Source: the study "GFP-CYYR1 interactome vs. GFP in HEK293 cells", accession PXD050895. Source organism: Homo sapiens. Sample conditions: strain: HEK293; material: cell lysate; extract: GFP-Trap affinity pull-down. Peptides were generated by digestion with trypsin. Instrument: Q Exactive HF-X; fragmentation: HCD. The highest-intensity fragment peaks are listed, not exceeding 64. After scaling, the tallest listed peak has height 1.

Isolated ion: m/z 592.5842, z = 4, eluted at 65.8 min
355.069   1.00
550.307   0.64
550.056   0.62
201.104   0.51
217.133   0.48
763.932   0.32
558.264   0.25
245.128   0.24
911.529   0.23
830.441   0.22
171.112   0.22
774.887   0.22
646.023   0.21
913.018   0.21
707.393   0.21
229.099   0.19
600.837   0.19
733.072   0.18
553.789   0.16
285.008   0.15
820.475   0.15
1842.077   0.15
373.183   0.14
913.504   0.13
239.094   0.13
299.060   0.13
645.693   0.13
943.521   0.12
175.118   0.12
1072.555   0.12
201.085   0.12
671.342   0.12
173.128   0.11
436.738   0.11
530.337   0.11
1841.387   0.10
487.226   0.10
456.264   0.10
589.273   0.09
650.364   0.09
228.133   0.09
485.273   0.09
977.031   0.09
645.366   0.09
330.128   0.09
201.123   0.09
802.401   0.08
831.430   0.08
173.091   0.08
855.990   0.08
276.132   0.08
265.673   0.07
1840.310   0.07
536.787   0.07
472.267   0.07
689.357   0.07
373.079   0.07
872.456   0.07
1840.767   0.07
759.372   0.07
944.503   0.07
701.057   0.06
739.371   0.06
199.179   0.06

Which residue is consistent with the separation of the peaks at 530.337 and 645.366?
Gap 115.029: aspartate (D), residue mass 115.027.

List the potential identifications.
#1 AVPFQNAILNVKELGGADNIRK: 99%

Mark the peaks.
y4 = 530.337; y4++ = 265.673; y5 +D = 645.366; y8 +GGA = 830.441; y9 +L = 943.521; y9++ = 472.267; y10 +E = 1072.555; y10++ = 536.787; y11++ +K = 600.837; y12++ +V = 650.364; y13++ +N = 707.393; y14++ +L = 763.932; y15++ +I = 820.475; y16++ +A = 855.990; y17++ +N = 913.018; y18++ +Q = 977.031; y20+++ +PF = 733.072; y20++++ = 550.056; b2 +AV = 171.112; int. LGG = 228.133; int. PFQ = 373.183; int. PFQN = 487.226; int. PFQNA = 558.264; y20++++ iso1 = 550.307